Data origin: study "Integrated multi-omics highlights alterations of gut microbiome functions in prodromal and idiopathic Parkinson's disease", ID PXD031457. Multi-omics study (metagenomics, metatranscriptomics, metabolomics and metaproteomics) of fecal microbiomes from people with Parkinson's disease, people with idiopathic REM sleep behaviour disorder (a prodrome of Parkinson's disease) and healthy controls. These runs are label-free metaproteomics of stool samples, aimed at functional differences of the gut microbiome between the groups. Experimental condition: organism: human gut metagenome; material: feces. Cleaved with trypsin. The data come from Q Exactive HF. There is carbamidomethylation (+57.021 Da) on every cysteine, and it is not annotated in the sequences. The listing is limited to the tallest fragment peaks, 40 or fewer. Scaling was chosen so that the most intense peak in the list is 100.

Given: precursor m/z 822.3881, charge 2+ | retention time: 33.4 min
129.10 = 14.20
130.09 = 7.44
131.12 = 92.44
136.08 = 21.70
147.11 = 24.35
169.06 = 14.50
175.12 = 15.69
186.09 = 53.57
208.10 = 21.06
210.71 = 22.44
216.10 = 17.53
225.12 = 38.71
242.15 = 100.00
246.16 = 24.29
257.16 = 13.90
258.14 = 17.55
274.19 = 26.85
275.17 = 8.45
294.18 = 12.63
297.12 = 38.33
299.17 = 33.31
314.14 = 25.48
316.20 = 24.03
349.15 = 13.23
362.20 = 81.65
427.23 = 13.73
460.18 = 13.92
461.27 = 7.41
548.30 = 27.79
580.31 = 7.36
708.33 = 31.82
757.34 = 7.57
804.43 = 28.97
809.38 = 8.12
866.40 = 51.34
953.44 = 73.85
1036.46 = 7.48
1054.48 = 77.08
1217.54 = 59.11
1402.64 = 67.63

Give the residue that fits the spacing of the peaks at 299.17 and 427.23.
Here the gap is 128.06, a match for glutamine (Q) with its residue mass of 128.06.

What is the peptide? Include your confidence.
{"LQGQYTSGTCSVSQK": "99%"}

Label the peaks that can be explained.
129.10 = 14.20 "y_1-H2O"
130.09 = 7.44 "y_1-NH3"
131.12 = 92.44 "?"
136.08 = 21.70 "immonium Y"
147.11 = 24.35 "y_1"
169.06 = 14.50 "?"
175.12 = 15.69 "?"
186.09 = 53.57 "QG internal"
208.10 = 21.06 "?"
210.71 = 22.44 "?"
216.10 = 17.53 "SQ internal"
225.12 = 38.71 "b_2-NH3"
242.15 = 100.00 "b_2"
246.16 = 24.29 "?"
257.16 = 13.90 "y_2-H2O"
258.14 = 17.55 "y_2-NH3"
274.19 = 26.85 "?"
275.17 = 8.45 "y_2"
294.18 = 12.63 "?"
297.12 = 38.33 "?"
299.17 = 33.31 "b_3"
314.14 = 25.48 "?"
316.20 = 24.03 "?"
349.15 = 13.23 "GQY internal"
362.20 = 81.65 "y_3"
427.23 = 13.73 "b_4"
460.18 = 13.92 "?"
461.27 = 7.41 "y_4"
548.30 = 27.79 "y_5"
580.31 = 7.36 "?"
708.33 = 31.82 "y_6"
757.34 = 7.57 "y_14-NH3++"
804.43 = 28.97 "?"
809.38 = 8.12 "y_7"
866.40 = 51.34 "y_8"
953.44 = 73.85 "y_9"
1036.46 = 7.48 "y_10-H2O"
1054.48 = 77.08 "y_10"
1217.54 = 59.11 "y_11"
1402.64 = 67.63 "y_13"

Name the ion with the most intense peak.
The peak at m/z 242.15 comes from b_2, that is, the first 2 residues (LQ), charge 1+.

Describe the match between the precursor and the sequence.
m/z (calc) = 822.3883; error = -0.3 ppm.

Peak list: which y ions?
y1, y2, y3, y4, y5, y6, y7, y8, y9, y10, y11 and y13.